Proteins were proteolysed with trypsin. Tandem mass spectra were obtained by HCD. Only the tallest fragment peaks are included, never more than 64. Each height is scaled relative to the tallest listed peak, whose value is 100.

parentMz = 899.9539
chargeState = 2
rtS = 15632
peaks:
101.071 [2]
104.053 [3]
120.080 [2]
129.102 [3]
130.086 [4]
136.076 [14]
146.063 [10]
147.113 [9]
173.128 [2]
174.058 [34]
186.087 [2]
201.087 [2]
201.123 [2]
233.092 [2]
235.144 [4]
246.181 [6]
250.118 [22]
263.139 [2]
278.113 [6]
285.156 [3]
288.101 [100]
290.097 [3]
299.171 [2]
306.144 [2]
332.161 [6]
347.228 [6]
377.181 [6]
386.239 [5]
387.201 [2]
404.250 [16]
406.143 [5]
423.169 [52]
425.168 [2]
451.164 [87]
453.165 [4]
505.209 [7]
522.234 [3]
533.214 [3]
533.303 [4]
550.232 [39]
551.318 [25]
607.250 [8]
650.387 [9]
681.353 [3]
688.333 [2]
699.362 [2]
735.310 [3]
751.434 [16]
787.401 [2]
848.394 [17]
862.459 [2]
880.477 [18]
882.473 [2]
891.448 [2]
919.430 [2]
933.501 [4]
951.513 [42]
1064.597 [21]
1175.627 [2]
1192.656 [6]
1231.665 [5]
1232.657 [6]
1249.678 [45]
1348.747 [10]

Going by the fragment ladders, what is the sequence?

Precursor m/z 899.9539 at 2+ works out to 1797.893 Da neutral mass.

For the y series, read from the C-terminus and start from water plus a proton (19.018):
y1 147.113: +128.095 = K
y2 246.181: +99.068 = V
y3 347.228: +101.047 = T
y4 404.250: +57.022 = G
y5 551.318: +147.068 = F
y6 650.387: +99.069 = V
y7 751.434: +101.047 = T
y8 880.477: +129.043 = E
y9 951.513: +71.036 = A
y10 1064.597: +113.084 = L/I
y11 1192.656: +128.059 = Q
y12 1249.678: +57.022 = G
y13 1348.747: +99.069 = V
Taking the last y ion from MH+ leaves 450.15 = a gap, not read here

b series | from N-terminus | start H+ (1.007):
b1 174.058: +173.051 = M with the terminal +42.01
b2 288.101: +114.043 = N
b3 451.164: +163.063 = Y
b4 550.232: +99.068 = V
b5 607.250: +57.018 = G
b6 735.310: +128.060 = Q
b7 848.394: +113.084 = L/I
b8 919.430: +71.036 = A

The matching peptide is [+42.0106]-MNYVGQLAETVFGTVK; 1797.897 Da is its calculated mass. The ladders do not distinguish L from I.

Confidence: 0.99
Annotated peaks: imm. Q = 101.071, imm. M = 104.053, imm. F = 120.080, y1-H2O = 129.102, y1-NH3 = 130.086, imm. Y = 136.076, a1 = 146.063, y1 = 147.113, internal TV-CO = 173.128, b1 = 174.058, internal GQ = 186.087, internal AE = 201.087, internal TV = 201.123, internal YV-CO = 235.144, y2 = 246.181, internal NY-CO = 250.118, internal YV = 263.139, internal NY = 278.113, internal VGQ = 285.156, b2 = 288.101, internal GQL = 299.171, internal FGT = 306.144, y3 = 347.228, internal NYV = 377.181, y4-H2O = 386.239, y4 = 404.250, a3 = 423.169, b3 = 451.164, a4 = 522.234, y5-H2O = 533.303, b4 = 550.232, y5 = 551.318, b5 = 607.250, y6 = 650.387, b6 = 735.310, y7 = 751.434, b7 = 848.394, y8-H2O = 862.459, y8 = 880.477, p-NH3 2+ = 891.448, b8 = 919.430, y9-H2O = 933.501, y9 = 951.513, y10 = 1064.597, y11-NH3 = 1175.627, y11 = 1192.656, y12-H2O = 1231.665, y12-NH3 = 1232.657, y12 = 1249.678, y13 = 1348.747